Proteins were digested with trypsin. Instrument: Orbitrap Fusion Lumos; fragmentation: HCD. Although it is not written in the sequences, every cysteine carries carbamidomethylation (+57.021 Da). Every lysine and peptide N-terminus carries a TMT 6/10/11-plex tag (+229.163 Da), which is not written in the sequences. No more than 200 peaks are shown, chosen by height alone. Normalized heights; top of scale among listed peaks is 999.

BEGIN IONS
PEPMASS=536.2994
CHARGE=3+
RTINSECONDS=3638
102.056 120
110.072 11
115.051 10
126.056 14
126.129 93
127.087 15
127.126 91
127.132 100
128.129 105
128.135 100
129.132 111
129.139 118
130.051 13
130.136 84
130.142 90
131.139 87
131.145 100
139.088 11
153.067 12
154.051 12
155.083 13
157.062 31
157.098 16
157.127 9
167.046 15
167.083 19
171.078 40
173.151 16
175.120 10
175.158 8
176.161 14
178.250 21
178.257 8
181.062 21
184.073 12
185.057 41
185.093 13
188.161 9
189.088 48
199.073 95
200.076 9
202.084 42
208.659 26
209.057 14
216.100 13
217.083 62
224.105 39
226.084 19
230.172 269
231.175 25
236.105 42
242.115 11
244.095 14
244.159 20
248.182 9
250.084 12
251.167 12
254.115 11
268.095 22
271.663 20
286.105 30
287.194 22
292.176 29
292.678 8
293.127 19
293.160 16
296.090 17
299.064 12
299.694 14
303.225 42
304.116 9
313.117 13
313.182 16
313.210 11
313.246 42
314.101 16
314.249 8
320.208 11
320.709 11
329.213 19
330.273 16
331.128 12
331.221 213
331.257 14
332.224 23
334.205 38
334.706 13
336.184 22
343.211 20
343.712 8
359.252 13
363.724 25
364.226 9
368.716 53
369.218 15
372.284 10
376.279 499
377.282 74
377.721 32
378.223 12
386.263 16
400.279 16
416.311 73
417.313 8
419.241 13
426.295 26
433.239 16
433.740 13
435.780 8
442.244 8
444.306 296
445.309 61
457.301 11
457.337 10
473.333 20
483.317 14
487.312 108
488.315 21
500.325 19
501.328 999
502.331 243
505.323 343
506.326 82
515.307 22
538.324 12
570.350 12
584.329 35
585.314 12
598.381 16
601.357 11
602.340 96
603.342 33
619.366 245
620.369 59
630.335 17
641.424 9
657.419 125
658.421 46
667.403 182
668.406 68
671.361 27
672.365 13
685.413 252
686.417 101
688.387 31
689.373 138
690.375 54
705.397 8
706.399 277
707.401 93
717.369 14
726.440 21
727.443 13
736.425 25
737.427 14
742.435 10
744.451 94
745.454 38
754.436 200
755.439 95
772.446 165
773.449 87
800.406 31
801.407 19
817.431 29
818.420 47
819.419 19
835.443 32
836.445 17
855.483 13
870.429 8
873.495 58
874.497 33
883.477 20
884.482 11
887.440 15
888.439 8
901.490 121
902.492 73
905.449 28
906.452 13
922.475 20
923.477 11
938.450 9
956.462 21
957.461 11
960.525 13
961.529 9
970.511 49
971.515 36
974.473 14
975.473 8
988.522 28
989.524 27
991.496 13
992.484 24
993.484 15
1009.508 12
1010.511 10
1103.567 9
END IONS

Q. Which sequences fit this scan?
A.
- TIGPSSESNEK, 0.99

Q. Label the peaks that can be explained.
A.
  102.056 immonium E
  126.129 reporter
  127.087 int GP-CO
  127.126 reporter
  127.132 reporter
  128.129 reporter
  128.135 reporter
  129.132 reporter
  129.139 reporter
  130.136 reporter
  130.142 reporter
  131.139 reporter
  131.145 reporter
  155.083 int GP
  157.098 int PS-CO
  167.083 int PS-H2O
  184.073 int SN-H2O
  185.093 int PS
  189.088 int SE-CO
  199.073 int SE-H2O
  200.076 int SE-H2O iso1
  202.084 int SN
  216.100 int NE-CO
  217.083 int SE
  224.105 int GPS-H2O
  226.084 int NE-H2O
  230.172 cleaved tag
  231.175 cleaved tag iso1
  242.115 int GPS
  244.095 int NE
  244.159 y2-H2O++
  286.105 int SSE-H2O
  303.225 a1
  304.116 int SSE
  313.117 int ESN-H2O
  331.128 int ESN
  331.221 b1
  332.224 b1 iso1
  359.252 y1-NH3
  376.279 y1
  377.282 y1 iso1
  416.311 a2
  417.313 a2 iso1
  426.295 b2-H2O
  444.306 b2
  445.309 b2 iso1
  473.333 a3
  483.317 b3-H2O
  487.312 y2-H2O
  488.315 y2-H2O iso1
  501.328 b3
  502.331 b3 iso1
  505.323 y2
  506.326 y2 iso1
  598.381 b4
  601.357 y3-H2O
  602.340 y3-NH3
  603.342 y3-NH3 iso1
  619.366 y3
  620.369 y3 iso1
  657.419 a5
  658.421 a5 iso1
  667.403 b5-H2O
  668.406 b5-H2O iso1
  685.413 b5
  686.417 b5 iso1
  688.387 y4-H2O
  689.373 y4-NH3
  690.375 y4-NH3 iso1
  706.399 y4
  707.401 y4 iso1
  744.451 a6
  745.454 a6 iso1
  754.436 b6-H2O
  755.439 b6-H2O iso1
  772.446 b6
  773.449 b6 iso1
  817.431 y5-H2O
  818.420 y5-NH3
  819.419 y5-NH3 iso1
  835.443 y5
  836.445 y5 iso1
  873.495 a7
  874.497 a7 iso1
  883.477 b7-H2O
  884.482 b7-H2O iso1
  901.490 b7
  902.492 b7 iso1
  905.449 y6-NH3
  906.452 y6-NH3 iso1
  922.475 y6
  923.477 y6 iso1
  960.525 a8
  961.529 a8 iso1
  970.511 b8-H2O
  971.515 b8-H2O iso1
  988.522 b8
  989.524 b8 iso1
  991.496 y7-H2O
  992.484 y7-NH3
  993.484 y7-NH3 iso1
  1009.508 y7
  1010.511 y7 iso1

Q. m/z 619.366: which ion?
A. m/z: 619.366 | Ion: y3 | Description: the last 3 residues (NEK), charge 1+

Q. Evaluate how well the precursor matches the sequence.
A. From the calculated m/z, 536.2945, an error of +9.2 ppm follows.